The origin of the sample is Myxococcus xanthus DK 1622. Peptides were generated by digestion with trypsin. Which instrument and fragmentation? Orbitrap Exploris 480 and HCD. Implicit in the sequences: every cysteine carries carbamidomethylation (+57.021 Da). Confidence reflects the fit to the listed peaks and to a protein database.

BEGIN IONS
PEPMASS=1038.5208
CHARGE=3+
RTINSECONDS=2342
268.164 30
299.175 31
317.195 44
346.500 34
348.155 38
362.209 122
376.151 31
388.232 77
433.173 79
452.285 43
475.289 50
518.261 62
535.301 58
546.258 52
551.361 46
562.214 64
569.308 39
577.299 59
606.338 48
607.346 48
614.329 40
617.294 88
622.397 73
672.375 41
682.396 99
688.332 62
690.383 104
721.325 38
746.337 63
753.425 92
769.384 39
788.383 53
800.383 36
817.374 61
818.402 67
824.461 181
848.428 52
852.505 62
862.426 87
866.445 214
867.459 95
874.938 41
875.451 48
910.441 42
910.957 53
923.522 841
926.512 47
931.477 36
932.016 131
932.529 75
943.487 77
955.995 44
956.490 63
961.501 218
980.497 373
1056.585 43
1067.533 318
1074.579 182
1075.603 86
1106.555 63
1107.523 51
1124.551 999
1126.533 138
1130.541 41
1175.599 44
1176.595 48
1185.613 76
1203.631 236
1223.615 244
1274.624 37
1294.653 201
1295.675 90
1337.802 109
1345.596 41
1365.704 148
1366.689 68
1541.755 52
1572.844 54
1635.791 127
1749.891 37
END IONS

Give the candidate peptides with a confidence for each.
TFILSGAGDVIEPDYGIAAVGSGGPYAFAAAR 0.99

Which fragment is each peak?
1124.551 -> y(12), 980.497 -> y(10), 1067.533 -> y(11), 1223.615 -> y(13), 1203.631 -> b(12), 961.501 -> b(10), 866.445 -> y(8), 1294.653 -> y(14), 1074.579 -> b(11), 1365.704 -> y(15), 1635.791 -> b(16), 362.209 -> b(3), 690.383 -> b(7), 617.294 -> internal PDYGIA, 862.426 -> b(9), 433.173 -> internal PDYG, 388.232 -> y(4), 943.487 -> b(10)-H2O, 1185.613 -> b(12)-H2O, 1106.555 -> y(12)-H2O, 535.301 -> y(5), 546.258 -> internal PDYGI, 1107.523 -> y(12)-NH3, 475.289 -> b(4), 606.338 -> y(6), 317.195 -> y(3), 1056.585 -> b(11)-H2O, 672.375 -> b(7)-H2O, 376.151 -> internal PDY, 299.175 -> internal AAVG